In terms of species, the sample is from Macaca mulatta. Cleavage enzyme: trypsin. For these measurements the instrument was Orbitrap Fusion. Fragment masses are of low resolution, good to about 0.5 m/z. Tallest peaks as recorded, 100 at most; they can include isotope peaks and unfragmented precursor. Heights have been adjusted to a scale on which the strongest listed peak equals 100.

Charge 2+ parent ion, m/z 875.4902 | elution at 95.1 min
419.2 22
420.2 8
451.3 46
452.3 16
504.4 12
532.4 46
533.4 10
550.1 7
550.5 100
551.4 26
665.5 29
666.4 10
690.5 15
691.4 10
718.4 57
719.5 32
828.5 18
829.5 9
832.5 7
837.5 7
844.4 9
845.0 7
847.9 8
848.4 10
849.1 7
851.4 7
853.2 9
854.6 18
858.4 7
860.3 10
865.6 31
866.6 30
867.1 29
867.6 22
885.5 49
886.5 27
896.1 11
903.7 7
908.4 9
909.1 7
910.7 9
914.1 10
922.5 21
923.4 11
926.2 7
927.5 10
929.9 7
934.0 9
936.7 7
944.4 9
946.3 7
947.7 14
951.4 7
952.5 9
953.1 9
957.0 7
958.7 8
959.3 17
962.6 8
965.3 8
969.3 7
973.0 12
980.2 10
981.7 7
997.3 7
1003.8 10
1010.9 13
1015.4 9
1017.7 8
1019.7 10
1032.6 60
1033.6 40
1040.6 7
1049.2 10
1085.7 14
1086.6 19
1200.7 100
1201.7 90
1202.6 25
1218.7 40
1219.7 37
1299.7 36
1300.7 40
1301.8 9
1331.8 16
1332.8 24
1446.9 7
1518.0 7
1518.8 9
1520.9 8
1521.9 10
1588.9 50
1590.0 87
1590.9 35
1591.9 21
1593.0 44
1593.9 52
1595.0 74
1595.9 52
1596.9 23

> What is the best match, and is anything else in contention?
(+304.21)-NLWFGYDVK(+304.21)
Assignment confidence: 99%

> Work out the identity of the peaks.
550.5 is y2 | 1200.7 is b7 | 1201.7 is b7 iso1 | 1032.6 is y6 | 718.4 is b3 | 885.5 is y5 | 451.3 is y1 | 532.4 is b2 | 1218.7 is y7 | 1033.6 is y6 iso1 | 1219.7 is y7 iso1 | 1299.7 is b8 | 719.5 is b3 iso1 | 865.6 is b4 | 665.5 is y3 | 886.5 is y5 iso1 | 551.4 is y2 iso1 | 419.2 is b1 | 922.5 is b5 | 828.5 is y4 | 1331.8 is y8 | 452.3 is y1 iso1 | 690.5 is a3 | 1085.7 is b6 | 504.4 is a2 | 923.4 is b5 iso1 | 848.4 is b4-NH3 | 666.4 is y3 iso1 | 829.5 is y4 iso1 | 420.2 is b1 iso1 | 837.5 is a4